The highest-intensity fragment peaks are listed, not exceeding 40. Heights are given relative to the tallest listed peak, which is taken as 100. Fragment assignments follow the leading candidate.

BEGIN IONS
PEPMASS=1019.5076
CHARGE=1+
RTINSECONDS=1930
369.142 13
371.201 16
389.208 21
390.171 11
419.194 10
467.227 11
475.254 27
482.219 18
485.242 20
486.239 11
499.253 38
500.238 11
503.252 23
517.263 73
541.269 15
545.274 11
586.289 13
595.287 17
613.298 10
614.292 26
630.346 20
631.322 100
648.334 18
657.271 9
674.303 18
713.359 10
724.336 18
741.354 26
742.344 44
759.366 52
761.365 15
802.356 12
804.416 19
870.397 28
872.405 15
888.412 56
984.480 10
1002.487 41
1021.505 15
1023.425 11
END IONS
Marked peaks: [(389.208, "y3 +QEL"), (517.263, "y4 +Q"), (630.346, "y5 +I"), (804.416, "y7 +SS"), (390.171, "b4"), (503.252, "b5 +I"), (631.322, "b6 +Q"), (759.366, "b7 +Q"), (888.412, "b8 +E"), (371.201, "y3-H2O"), (499.253, "y4-H2O"), (500.238, "y4-NH3"), (485.242, "b5-H2O"), (486.239, "b5-NH3"), (613.298, "b6-H2O"), (614.292, "b6-NH3"), (741.354, "b7-H2O"), (742.344, "b7-NH3"), (870.397, "b8-H2O"), (475.254, "a5"), (1002.487, "precursor-NH3")]
What it could be:
1. SQSSIQQEL | very strong, 99%
Modifications: none
Error: +7.1 ppm
Share of listed intensity explained: 72%
Bond coverage: 6 of 8
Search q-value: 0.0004
From protein: Zinc finger CCCH domain-containing protein 13 (ZC3H13, Q5T200)
Protein positions: 1657-1665
Taxon: Homo sapiens

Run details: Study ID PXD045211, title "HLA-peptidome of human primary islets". The sample under study is from Homo sapiens. Recorded for this sample: material: pancreatic islets; clinical group: non-diabetic donor; treatment: none (untreated); extract: HLA class I-bound peptides (W6/32 immunoprecipitation). No enzymatic digestion preceded the measurement of these peptides. Spectra from timsTOF SCP.